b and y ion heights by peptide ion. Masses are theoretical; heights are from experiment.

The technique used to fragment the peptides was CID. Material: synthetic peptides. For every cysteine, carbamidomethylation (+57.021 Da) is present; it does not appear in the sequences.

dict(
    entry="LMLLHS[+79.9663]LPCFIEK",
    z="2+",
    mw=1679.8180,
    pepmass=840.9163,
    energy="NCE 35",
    peaks=[(245.132, 2, "b2"), (276.155, 5, "y2"), (358.216, 8, "b3"), (388.182, 2, "b6++"), (389.239, 8, "y3"), (397.199, 1, "y6++"), (453.741, 3, "y7++"), (471.300, 5, "b4"), (493.251, 5, "b8++"), (536.308, 7, "y4"), (537.240, 5, "y8++"), (573.266, 3, "b9++"), (605.770, 33, "y9++"), (608.359, 19, "b5"), (646.800, 23, "b10++"), (662.312, 26, "y10++"), (696.339, 50, "y5"), (703.342, 6, "b11++"), (718.854, 43, "y11++"), (767.864, 14, "b12++"), (775.357, 13, "b6"), (784.374, 40, "y12++"), (793.391, 100, "y6"), (888.441, 13, "b7"), (906.475, 28, "y7"), (985.494, 1, "b8"), (1073.474, 26, "y8"), (1145.525, 6, "b9"), (1210.533, 15, "y9"), (1292.593, 8, "b10"), (1323.617, 5, "y10"), (1405.677, 12, "b11"), (1436.701, 9, "y11"), (1534.720, 8, "b12")]
)

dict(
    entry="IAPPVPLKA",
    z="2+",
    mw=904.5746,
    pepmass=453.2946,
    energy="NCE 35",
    peaks=[(185.128, 4, "b2"), (361.234, 100, "y7++"), (624.408, 1, "y6"), (721.461, 12, "y7")]
)

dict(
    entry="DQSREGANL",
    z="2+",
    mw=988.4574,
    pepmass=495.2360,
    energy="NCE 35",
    peaks=[(244.093, 28, "b2"), (246.145, 20, "y2"), (317.182, 4, "y3"), (330.177, 4, "y6++"), (331.125, 4, "b3"), (374.203, 4, "y4"), (429.689, 100, "b8++"), (437.723, 13, "y8++"), (487.226, 48, "b4"), (503.246, 7, "y5"), (616.269, 11, "b5"), (659.347, 9, "y6"), (673.290, 22, "b6"), (744.327, 39, "b7"), (746.379, 50, "y7"), (858.370, 13, "b8")]
)

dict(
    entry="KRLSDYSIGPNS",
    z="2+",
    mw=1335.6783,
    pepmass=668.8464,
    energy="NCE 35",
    peaks=[(220.093, 2, "y2"), (285.203, 3, "b2"), (317.146, 21, "y3"), (374.167, 34, "y4"), (382.208, 1, "b6++"), (398.287, 1, "b3"), (482.267, 2, "b8++"), (485.319, 2, "b4"), (487.251, 12, "y5"), (510.777, 2, "b9++"), (559.304, 6, "b10++"), (574.283, 8, "y6"), (600.346, 44, "b5"), (604.799, 3, "y11++"), (616.325, 48, "b11++"), (737.346, 21, "y7"), (763.410, 20, "b6"), (850.442, 16, "b7"), (852.373, 2, "y8"), (963.526, 100, "b8"), (1020.547, 46, "b9"), (1052.490, 2, "y10"), (1208.591, 6, "y11")]
)

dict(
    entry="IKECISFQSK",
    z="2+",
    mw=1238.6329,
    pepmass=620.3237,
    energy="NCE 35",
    peaks=[(234.145, 5, "y2"), (242.186, 15, "b2"), (362.203, 4, "y3"), (371.229, 11, "b3"), (509.272, 8, "y4"), (531.260, 4, "b4"), (563.782, 55, "y9++"), (596.304, 36, "y5"), (644.344, 10, "b5"), (709.388, 14, "y6"), (731.376, 4, "b6"), (869.419, 33, "y7"), (878.444, 6, "b7"), (998.461, 100, "y8"), (1006.503, 13, "b8"), (1093.535, 6, "b9")]
)

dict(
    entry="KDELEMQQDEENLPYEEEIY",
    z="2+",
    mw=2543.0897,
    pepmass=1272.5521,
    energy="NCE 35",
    peaks=[(486.256, 2, "b4"), (615.298, 5, "b5"), (746.339, 8, "b6"), (874.398, 12, "b7"), (942.409, 65, "y7"), (996.431, 4, "b16++"), (1002.456, 10, "b8"), (1055.493, 12, "y8"), (1060.952, 7, "b17++"), (1117.483, 24, "b9"), (1125.473, 33, "b18++"), (1169.536, 5, "y9"), (1182.015, 45, "b19++"), (1246.526, 13, "b10"), (1298.579, 1, "y10"), (1375.568, 15, "b11"), (1427.621, 2, "y11"), (1489.611, 14, "b12"), (1542.648, 2, "y12"), (1602.695, 100, "b13"), (1670.707, 6, "y13"), (1699.748, 1, "b14"), (1798.765, 3, "y14"), (1862.811, 5, "b15"), (1929.806, 3, "y15"), (1991.854, 5, "b16")]
)

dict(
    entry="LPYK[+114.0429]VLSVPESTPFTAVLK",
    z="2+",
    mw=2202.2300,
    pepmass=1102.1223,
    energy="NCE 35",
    peaks=[(531.350, 1, "y5"), (616.345, 4, "b4"), (715.414, 12, "b5"), (775.471, 6, "y7"), (828.498, 12, "b6"), (876.519, 2, "y8"), (915.530, 11, "b7"), (922.993, 1, "b16++"), (963.551, 5, "y9"), (972.527, 2, "b17++"), (997.054, 14, "y17++"), (1014.598, 65, "b8"), (1029.069, 2, "b18++"), (1045.580, 5, "y18++"), (1092.594, 3, "y10"), (1189.646, 100, "y11"), (1240.694, 1, "b10"), (1288.715, 10, "y12"), (1327.726, 1, "b11"), (1375.747, 16, "y13"), (1428.773, 4, "b12"), (1488.831, 13, "y14"), (1587.899, 5, "y15"), (1672.895, 1, "b14"), (1944.048, 2, "b17")]
)